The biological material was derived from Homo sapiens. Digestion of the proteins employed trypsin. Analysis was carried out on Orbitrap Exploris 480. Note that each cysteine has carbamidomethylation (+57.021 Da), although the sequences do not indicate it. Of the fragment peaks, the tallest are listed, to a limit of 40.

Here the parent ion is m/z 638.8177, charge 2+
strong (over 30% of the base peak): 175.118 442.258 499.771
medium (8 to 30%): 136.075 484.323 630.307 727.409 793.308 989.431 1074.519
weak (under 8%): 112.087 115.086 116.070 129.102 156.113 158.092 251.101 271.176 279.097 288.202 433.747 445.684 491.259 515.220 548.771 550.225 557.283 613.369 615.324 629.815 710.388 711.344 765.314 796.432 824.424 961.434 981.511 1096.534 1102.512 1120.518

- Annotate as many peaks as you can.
  - 175.118: y1
- 288.202: y2
- 484.323: y4
- 613.369: y5
- 727.409: y6
- 442.258: y7++
- 499.771: y8++
- 557.283: y9++
- 279.097: b2
- 550.225: b4
- 793.308: b6
- 445.684: b7++
- 989.431: b8
- 1102.512: b9
- 158.092: y1-NH3
- 271.176: y2-NH3
- 710.388: y6-NH3
- 433.747: y7-NH3++
- 981.511: y8-NH3
- 491.259: y8-NH3++
- 1096.534: y9-NH3
- 548.771: y9-NH3++
- 251.101: a2
- 765.314: a6
- 961.434: a8
- 1074.519: a9
- 629.815: p-H2O++
- 630.307: p-NH3++
- 515.220: internal DRNE
- 112.087: immonium R-NH3
- 136.075: immonium Y

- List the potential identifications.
  1) YDDRNEPVLR, probability 99%